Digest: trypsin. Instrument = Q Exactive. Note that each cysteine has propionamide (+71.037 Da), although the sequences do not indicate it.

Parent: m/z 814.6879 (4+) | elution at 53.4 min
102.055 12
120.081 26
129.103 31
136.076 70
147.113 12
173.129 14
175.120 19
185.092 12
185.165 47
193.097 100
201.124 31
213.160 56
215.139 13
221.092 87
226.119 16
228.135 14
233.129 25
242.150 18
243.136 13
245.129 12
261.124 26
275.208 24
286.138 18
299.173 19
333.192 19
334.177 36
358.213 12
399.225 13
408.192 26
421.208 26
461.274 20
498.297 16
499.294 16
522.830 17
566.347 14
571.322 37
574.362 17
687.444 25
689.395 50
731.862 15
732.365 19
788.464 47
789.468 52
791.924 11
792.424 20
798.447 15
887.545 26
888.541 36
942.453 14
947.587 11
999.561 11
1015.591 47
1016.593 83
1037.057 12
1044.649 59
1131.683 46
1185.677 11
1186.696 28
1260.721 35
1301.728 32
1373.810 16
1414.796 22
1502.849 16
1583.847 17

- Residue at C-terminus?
  Lysine, symbol K.

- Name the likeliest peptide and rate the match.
  GYLSPYFINKPETGSVELESPFILLADKK
Certainty: confident, 99%

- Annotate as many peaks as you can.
  193.10,a_2
221.09,b_2
136.08,imm(Y)
1044.65,y_9
1131.68,y_10
334.18,b_3
1260.72,y_11
129.10,y_1-H2O
120.08,imm(F)
408.19,int PYF
421.21,b_4
687.44,y_6
275.21,y_2
461.27,y_4
522.83,y_9^2+
574.36,y_5
1502.85,y_13
1373.81,y_12
566.35,y_10^2+
1037.06,y_19^2+
102.06,imm(E)
358.21,int PFI
147.11,y_1
947.59,y_8
Apparently also in the isolation window: LVLDGIQVVGSLVGTR, charge 2, m/z 813.49; its peaks: y_1 175.12, b_2 213.16, y_3 333.19, y_7 689.40, y_8 788.46, y_10 1015.59